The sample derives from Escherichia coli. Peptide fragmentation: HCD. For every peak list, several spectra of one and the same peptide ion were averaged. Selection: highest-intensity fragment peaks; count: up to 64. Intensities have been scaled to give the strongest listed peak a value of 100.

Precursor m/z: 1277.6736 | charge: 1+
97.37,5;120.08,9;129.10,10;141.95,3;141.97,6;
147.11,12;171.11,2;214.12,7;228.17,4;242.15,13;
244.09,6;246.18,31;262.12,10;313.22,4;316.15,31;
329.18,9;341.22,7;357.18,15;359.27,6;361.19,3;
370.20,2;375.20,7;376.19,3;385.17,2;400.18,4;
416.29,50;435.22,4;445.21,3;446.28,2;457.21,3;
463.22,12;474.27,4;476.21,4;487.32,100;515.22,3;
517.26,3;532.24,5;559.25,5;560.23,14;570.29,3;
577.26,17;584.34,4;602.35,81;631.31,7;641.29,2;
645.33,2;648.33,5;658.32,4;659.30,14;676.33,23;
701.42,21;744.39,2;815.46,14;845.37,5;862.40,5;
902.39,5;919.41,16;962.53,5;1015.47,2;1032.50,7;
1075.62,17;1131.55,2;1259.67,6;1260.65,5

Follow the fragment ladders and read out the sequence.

Since the precursor at m/z 1277.6736 has charge 1+, its neutral mass is 1276.666 Da.

y ions: C-terminus first, starting mass water plus a proton (19.018):
y1 147.11: +128.09 = K
y2 246.18: +99.07 = V
y3 359.27: +113.09 = L/I
y4 416.29: +57.02 = G
y5 487.32: +71.03 = A
y6 602.35: +115.03 = tentatively D
y7 701.42: +99.07 = V
y8 815.46: +114.04 = N
y9 962.53: +147.07 = F
y10 1075.62: +113.09 = L/I
How far from the last y ion to MH+? 202.05 = maybe D + S; order not shown

For the b series, read from the N-terminus and start from a proton (1.007):
b ion 316.15: +315.14 = an open gap
b ion 463.22: +147.07 = F
b ion 577.26: +114.04 = N
b ion 676.33: +99.07 = V
b ion 862.40: +186.07 = maybe W, or A + D, or E + G; order not shown
b ion 919.41: +57.01 = G
b ion 1032.50: +113.09 = L/I
End of the b ladder to MH+ - H2O: 227.16 = maybe K + V; order not shown

Partial sequence: <gap 202.05>LFNV<gap 115.03>AGLVK. Mass does not tell L from I, so L stands for either.

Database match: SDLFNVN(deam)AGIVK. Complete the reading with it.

SD accounts for the 202.05 gap (calc. 202.059).
N(deam) accounts for the 115.03 gap (calc. 115.027).
Whole peptide: calculated 1276.666 Da, measured 1276.666.

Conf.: 0.99
Marked peaks: imm F (120.08); y1-H2O (129.10); y1 (147.11); GI internal (171.11); NV internal (214.12); y2-H2O (228.17); AGI internal (242.15); N(deam)AG internal (244.09); y2 (246.18); FN internal (262.12); b3 (316.15); AGIV internal (341.22); N(deam)AGI internal (357.18); y3 (359.27); FNV internal (361.19); LFN internal (375.20); DLF internal (376.19); NVN(deam)A internal (400.18); y4 (416.29); a4 (435.22); b4 (463.22); LFNV internal (474.27); FNVN(deam) internal (476.21); y5 (487.32); b5 (577.26); y6 (602.35); a6 (648.33); b6-H2O (658.32); b6-NH3 (659.30); b6 (676.33); y7 (701.42); y8 (815.46); b8-NH3 (845.37); b8 (862.40); b9-NH3 (902.39); b9 (919.41); y9 (962.53); b10-NH3 (1015.47); b10 (1032.50); y10 (1075.62); parent-H2O (1259.67); parent-NH3 (1260.65)